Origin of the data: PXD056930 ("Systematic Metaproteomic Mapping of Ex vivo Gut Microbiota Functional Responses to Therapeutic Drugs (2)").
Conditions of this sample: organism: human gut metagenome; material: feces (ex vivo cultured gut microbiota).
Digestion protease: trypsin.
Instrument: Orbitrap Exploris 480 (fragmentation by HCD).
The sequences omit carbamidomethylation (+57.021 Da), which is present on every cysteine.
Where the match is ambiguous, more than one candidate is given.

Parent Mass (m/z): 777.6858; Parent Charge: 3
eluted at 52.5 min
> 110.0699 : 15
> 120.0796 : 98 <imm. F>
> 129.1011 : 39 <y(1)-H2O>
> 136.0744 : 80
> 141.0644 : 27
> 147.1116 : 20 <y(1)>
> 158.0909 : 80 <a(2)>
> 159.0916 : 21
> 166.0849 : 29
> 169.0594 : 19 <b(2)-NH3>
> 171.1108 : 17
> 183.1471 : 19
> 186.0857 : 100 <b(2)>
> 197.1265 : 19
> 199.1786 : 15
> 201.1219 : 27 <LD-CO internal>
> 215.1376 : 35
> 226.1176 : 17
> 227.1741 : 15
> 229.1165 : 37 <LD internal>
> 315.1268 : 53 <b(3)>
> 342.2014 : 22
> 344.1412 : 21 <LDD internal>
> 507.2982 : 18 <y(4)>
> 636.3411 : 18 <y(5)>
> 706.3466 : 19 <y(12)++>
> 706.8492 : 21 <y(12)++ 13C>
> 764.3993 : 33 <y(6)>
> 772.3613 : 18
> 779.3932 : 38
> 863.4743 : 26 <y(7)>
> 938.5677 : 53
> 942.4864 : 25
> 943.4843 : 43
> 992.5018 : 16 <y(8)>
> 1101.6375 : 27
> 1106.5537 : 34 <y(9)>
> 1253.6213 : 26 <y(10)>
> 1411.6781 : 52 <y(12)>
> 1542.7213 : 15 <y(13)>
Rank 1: NAELDDMMGTFNEVQEGFRK (confident, 99%)
Modified residues: none; Molecular formula: C98H151N27O35S2; Mass error: +2.1 ppm